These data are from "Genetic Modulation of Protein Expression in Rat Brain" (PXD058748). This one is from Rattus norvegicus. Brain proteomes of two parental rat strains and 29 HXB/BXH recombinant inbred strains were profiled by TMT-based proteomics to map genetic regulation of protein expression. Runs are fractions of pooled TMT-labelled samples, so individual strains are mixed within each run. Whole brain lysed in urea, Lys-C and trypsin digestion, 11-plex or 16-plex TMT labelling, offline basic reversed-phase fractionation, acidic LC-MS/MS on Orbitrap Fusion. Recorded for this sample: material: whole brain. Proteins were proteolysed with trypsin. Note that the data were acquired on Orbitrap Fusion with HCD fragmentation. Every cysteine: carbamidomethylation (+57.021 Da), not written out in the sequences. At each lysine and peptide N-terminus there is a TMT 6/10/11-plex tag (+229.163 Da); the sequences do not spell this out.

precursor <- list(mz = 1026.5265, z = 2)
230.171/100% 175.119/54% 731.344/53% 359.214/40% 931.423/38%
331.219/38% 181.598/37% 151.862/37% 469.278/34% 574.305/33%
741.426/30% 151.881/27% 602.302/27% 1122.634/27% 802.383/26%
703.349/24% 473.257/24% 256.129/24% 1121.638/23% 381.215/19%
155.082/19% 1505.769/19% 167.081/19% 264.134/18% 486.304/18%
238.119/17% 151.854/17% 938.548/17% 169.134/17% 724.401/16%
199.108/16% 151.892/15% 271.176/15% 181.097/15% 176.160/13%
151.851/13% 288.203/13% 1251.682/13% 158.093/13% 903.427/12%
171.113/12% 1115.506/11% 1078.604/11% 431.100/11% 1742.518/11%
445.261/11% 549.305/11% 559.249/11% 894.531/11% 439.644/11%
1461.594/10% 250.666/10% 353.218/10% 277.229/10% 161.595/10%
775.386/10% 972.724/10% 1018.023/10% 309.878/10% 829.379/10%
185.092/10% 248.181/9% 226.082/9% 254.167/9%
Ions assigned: 155.08 [internal-PG], 158.09 [y1-NH3], 167.08 [internal-PS-H2O], 171.11 [internal-TP-CO], 175.12 [y1], 181.10 [internal-TP-H2O], 185.09 [internal-PS], 199.11 [internal-TP], 230.17 [intact tag], 238.12 [internal-PGT-H2O], 256.13 [internal-PGT], 271.18 [y2-NH3], 288.20 [y2], 331.22 [a1], 359.21 [b1], 381.22 [internal-PSPV], 445.26 [a2], 469.28 [y9++], 473.26 [b2], 486.30 [y4], 549.31 [internal-PVPGTP], 574.31 [a3], 602.30 [b3], 703.35 [a4], 724.40 [y7-NH3], 731.34 [b4], 741.43 [y7], 802.38 [b5], 903.43 [a6], 931.42 [b6], 1018.02 [parent-NH3++], 1115.51 [b8], 1121.64 [y11], 1122.63 [y11 M+1]
Interpretation: ENEEAEPSPVPGTPTLR
Match probability: 99%
Alternatives: none in contention
Theoretical neutral mass: 2051.0374 Da
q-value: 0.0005
Protein: ATP-binding cassette subfamily C member 4 (Abcc4, F1M3J4)
Organism: Rattus norvegicus
Measured neutral mass: 2051.038 Da
Stretches of unproven order: P7-S8, P9-V10, P11-T13, P14-T15